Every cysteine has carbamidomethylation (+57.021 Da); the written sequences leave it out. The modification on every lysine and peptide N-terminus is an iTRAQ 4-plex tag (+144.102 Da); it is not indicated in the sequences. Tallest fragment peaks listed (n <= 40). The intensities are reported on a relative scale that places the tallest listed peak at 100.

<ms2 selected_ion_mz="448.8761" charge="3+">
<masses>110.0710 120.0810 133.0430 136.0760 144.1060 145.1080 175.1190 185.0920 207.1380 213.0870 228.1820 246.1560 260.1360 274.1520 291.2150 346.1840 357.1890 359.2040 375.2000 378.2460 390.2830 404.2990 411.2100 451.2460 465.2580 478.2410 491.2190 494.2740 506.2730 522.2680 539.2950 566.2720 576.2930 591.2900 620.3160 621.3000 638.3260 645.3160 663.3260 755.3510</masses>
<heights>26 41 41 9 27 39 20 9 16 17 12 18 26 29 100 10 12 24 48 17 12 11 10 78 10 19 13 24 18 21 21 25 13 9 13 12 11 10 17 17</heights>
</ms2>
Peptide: ETFCPDCK (prob. 0.99)
Mods: only the fixed ones
Formula: C51[13C]6H89N13[15N]2O18S2
Matched intensity: 59%
Cleavages seen: 7 of 7
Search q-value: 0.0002
Source protein: E3 ubiquitin-protein ligase TRIM69 (Trim69, Q80X56)
Protein's organism: Mus musculus
Observed mass: 1343.606 Da
Assignments: 120.0810 = immonium F, 133.0430 = immonium C(cam), 145.1080 = tag ion, 185.0920 = internal PD-CO, 213.0870 = internal PD, 246.1560 = a1, 274.1520 = b1, 291.2150 = y1, 357.1890 = b2-H2O, 375.2000 = b2, 451.2460 = y2, 494.2740 = a3, 522.2680 = b3, 566.2720 = y3, 645.3160 = y4-H2O, 663.3260 = y4

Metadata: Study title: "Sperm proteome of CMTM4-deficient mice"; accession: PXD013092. Taxonomy: Mus musculus. Sample conditions: material: sperm; itraq mix: Cmtm4 knockout and wild type. Proteolytic enzyme: trypsin. MS used: Q Exactive.